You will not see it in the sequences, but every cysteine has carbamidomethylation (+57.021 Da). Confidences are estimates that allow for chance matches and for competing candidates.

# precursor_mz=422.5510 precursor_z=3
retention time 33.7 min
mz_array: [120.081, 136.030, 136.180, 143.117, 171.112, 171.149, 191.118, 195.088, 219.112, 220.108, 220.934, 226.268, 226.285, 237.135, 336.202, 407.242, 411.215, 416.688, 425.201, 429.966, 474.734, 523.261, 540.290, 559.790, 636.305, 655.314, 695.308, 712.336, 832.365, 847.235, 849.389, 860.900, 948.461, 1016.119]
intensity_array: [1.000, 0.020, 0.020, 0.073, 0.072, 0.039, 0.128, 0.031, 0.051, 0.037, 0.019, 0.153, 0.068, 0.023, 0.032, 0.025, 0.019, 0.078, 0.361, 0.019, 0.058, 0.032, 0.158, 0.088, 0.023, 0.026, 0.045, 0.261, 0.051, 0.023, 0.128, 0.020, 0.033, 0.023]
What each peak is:
m/z 120.081: imm F
m/z 143.117: int(AV-CO)
m/z 171.112: int(AV)
m/z 191.118: a2
m/z 195.088: int(HG)
m/z 219.112: b2
m/z 237.135: int(VH)
m/z 336.202: int(VVH)
m/z 407.242: int(AVVH)
m/z 416.688: y8-NH3++
m/z 425.201: y8++
m/z 474.734: y9++
m/z 523.261: y5-NH3
m/z 540.290: y5
m/z 559.790: y11++
m/z 655.314: y6
m/z 695.308: y7-NH3
m/z 712.336: y7
m/z 832.365: y8-NH3
m/z 849.389: y8
m/z 948.461: y9
Best hit: FAVVHGDGPRPN (prob. 0.99)
Calculated mass: 1264.6313 Da
Mass error: -0.1 ppm
Bond coverage: 7 of 11
Protein match: Eukaryotic translation initiation factor 3 subunit B (CHLRE_03g190100v5, A8IRV6)
Protein positions: 484-495

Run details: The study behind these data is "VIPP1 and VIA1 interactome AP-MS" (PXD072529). Species in the dataset: Synechocystis sp. PCC 6803 and Chlamydomonas reinhardtii. Sample conditions: extract: co-immunoprecipitation eluate, in-gel trypsin digest. Proteins were cut into peptides with trypsin. Method used for fragmentation: HCD.